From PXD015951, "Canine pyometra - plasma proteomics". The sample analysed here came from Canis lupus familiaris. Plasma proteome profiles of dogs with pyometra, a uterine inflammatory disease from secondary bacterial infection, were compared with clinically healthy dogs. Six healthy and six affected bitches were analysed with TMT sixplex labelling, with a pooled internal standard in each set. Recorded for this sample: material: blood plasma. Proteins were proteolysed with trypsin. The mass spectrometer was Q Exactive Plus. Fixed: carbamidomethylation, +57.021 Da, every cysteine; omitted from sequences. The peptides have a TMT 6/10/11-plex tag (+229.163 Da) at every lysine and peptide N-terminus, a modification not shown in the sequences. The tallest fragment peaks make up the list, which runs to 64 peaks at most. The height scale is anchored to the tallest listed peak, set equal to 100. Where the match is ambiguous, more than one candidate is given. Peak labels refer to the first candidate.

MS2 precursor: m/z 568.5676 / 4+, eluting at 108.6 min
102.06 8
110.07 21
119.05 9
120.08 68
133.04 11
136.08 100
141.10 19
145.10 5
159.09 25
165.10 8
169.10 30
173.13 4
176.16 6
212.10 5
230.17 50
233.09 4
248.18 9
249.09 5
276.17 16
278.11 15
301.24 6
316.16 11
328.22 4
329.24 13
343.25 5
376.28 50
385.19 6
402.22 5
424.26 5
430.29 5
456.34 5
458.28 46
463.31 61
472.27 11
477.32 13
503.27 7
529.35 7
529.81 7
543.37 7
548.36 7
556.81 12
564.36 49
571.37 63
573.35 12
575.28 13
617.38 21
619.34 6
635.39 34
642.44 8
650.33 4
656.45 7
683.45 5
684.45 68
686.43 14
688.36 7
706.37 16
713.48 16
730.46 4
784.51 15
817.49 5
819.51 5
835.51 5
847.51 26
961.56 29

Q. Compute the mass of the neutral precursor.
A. Using (m/z − 1.00728) × 4, the mass is 2270.241 Da.

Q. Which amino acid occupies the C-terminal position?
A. Lysine (K)

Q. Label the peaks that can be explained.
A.
immonium E: 102.06
immonium F: 120.08
immonium C(cam): 133.04
immonium Y: 136.08
internal PA-CO: 141.10
internal PA: 169.10
internal NP: 212.10
whole tag: 230.17
internal YN: 278.11
a1: 301.24
internal PAF: 316.16
b1: 329.24
y1: 376.28
a2: 430.29
b2: 458.28
y2: 463.31
a3: 543.37
y3: 564.36
b3: 571.37
y4-H2O: 617.38
y4: 635.39
a4: 656.45
b4: 684.45
y5-H2O: 730.46
a5: 819.51
y6: 835.51
b5: 847.51
b6: 961.56

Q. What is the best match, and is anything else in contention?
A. VELLYNPAFCSLATSK [secure]

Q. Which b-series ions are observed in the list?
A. b1, b2, b3, b4, b5 and b6.

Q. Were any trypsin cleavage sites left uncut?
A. The peptide contains none.

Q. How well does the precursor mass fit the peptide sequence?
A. Compared with the calculated m/z (568.5669), the error amounts to +1.2 ppm.

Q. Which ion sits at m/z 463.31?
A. m/z 463.31 is y2: the last 2 residues (SK), charge 1+.